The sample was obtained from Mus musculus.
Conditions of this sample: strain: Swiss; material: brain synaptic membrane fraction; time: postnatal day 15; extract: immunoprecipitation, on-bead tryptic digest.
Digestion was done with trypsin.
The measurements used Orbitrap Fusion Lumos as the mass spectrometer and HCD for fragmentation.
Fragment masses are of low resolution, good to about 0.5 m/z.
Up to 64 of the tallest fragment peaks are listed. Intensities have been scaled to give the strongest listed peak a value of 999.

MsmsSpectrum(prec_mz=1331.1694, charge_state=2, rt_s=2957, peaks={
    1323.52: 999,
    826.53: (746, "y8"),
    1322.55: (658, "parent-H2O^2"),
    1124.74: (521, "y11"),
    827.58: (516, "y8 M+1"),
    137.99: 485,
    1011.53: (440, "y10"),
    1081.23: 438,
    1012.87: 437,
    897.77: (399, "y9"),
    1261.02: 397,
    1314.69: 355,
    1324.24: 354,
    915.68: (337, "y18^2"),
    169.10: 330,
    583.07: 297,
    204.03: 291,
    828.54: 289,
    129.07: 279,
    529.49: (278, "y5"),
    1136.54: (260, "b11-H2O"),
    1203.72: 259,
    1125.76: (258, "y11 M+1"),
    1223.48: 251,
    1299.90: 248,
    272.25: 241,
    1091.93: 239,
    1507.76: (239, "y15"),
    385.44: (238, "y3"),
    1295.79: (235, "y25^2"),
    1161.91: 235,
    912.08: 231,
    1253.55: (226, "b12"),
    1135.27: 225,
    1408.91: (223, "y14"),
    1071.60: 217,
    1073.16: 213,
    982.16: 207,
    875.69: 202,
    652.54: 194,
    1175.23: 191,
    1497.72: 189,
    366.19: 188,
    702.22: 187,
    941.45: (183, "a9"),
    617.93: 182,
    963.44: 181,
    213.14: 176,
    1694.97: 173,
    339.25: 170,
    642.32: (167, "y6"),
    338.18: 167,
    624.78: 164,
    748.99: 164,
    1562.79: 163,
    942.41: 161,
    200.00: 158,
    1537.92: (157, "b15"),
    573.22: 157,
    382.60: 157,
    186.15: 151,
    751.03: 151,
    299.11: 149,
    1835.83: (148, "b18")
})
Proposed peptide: AATEEENSHGQVNGILNAPSLGSPIR [90%]
Formula: C111H181N35O41
Theoretical neutral mass: 2660.3154 Da
Mass error: +3.3 ppm
Bond coverage: 11 of 25
Precursor neutral mass: 2660.324 Da
Order taken from the database: A2-S8, H9-Q11, N13-I15, P19-S20, G22-S23, P24-R26